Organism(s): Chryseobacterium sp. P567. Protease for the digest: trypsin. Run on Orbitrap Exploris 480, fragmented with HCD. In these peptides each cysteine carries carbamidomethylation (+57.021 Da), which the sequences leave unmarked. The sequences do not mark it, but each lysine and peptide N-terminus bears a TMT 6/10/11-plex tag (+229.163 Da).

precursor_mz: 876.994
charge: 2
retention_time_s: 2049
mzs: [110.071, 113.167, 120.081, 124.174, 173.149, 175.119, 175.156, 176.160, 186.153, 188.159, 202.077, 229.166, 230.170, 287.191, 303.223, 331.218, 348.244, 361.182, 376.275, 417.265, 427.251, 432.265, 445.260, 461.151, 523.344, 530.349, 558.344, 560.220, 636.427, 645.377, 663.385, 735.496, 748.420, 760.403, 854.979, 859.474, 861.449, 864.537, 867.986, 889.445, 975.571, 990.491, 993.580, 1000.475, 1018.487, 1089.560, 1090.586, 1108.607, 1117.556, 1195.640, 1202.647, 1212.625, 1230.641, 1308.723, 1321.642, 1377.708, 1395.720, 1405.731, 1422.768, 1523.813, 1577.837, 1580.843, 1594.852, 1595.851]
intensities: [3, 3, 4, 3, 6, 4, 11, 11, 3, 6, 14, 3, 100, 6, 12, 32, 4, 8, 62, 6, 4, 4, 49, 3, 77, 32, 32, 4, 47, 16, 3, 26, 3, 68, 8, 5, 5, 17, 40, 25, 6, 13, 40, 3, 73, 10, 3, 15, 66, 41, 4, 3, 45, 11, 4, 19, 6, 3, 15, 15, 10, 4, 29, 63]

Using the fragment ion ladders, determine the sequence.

The precursor, m/z 876.994 with charge state 2+, has neutral mass 1751.973 Da.

For the y series, read from the C-terminus and start from water plus a proton (19.018):
y1 376.275: +357.257 = K(+229.16)
y2 523.344: +147.069 = F
y3 636.427: +113.083 = L/I
y4 735.496: +99.069 = V
y5 864.537: +129.041 = E
y6 993.580: +129.043 = E
y7 1108.607: +115.027 = D
y8 1195.640: +87.033 = S
y9 1308.723: +113.083 = L/I
y10 1422.768: +114.045 = N
Beyond the last y ion, up to the whole peptide (MH+): 330.21 = T with the terminal +229.16

Beginning at a proton (1.007), read the b ions from the N-terminus:
b1 331.218: +330.211 = T with the terminal +229.16
b2 445.260: +114.042 = N
b3 558.344: +113.084 = L/I
b4 645.377: +87.033 = S
b5 760.403: +115.026 = D
b6 889.445: +129.042 = E
b7 1018.487: +129.042 = E
b8 1117.556: +99.069 = V
b9 1230.641: +113.085 = L/I
b10 1377.708: +147.067 = F
Last b -> MH+ - H2O (whole peptide): 357.26 = K(+229.16)

The spectrum matches TNISDEEVIFK, whose calculated mass is 1751.971 Da. Telling L from I takes more than these masses.

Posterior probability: 99%
Annotation: 376.28 y1, 523.34 y2, 636.43 y3, 735.50 y4, 864.54 y5, 993.58 y6, 1108.61 y7, 1195.64 y8, 1308.72 y9, 1422.77 y10, 331.22 b1, 445.26 b2, 558.34 b3, 645.38 b4, 760.40 b5, 889.45 b6, 1018.49 b7, 1117.56 b8, 1230.64 b9, 1377.71 b10, 975.57 y6-H2O, 1405.73 y10-NH3, 427.25 b2-H2O, 1000.48 b7-H2O, 1212.63 b9-H2O, 303.22 a1, 417.27 a2, 530.35 a3, 861.45 a6, 990.49 a7, 1089.56 a8, 1202.65 a9, 867.99 p-H2O^2, 461.15 SDEE internal, 120.08 imm F, 230.17 tag ion